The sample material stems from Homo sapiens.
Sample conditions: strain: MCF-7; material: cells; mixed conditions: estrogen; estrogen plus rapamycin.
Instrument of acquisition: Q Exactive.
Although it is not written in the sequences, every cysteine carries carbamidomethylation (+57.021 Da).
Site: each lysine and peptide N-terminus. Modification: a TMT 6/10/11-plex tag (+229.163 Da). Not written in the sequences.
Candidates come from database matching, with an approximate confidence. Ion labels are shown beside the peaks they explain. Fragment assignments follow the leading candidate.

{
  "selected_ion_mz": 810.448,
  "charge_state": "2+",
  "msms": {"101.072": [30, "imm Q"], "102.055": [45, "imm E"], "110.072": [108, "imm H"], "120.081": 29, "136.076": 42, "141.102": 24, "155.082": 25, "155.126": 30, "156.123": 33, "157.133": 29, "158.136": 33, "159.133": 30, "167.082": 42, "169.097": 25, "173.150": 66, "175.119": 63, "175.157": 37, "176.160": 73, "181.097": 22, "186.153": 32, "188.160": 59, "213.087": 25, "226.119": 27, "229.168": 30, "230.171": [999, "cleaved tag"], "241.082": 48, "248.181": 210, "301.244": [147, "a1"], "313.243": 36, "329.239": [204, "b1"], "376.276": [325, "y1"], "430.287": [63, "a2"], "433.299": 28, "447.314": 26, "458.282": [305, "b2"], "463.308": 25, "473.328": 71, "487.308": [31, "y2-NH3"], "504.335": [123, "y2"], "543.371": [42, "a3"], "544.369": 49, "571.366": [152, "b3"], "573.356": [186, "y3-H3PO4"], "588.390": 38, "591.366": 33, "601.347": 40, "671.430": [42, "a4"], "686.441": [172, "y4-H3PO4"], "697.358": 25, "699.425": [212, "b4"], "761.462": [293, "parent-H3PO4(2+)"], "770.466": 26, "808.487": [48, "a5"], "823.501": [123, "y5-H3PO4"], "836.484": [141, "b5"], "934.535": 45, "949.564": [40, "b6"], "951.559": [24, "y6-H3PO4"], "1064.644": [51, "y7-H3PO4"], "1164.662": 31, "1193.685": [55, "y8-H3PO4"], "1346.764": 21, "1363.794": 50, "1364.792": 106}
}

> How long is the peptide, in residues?
The peptide is 9 residues long.

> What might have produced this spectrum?
VELQHIS[Phospho]QK
Estimated probability: 99%

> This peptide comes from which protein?
Protein DBF4 homolog A (DBF4, Q9UBU7), residues 375 to 383.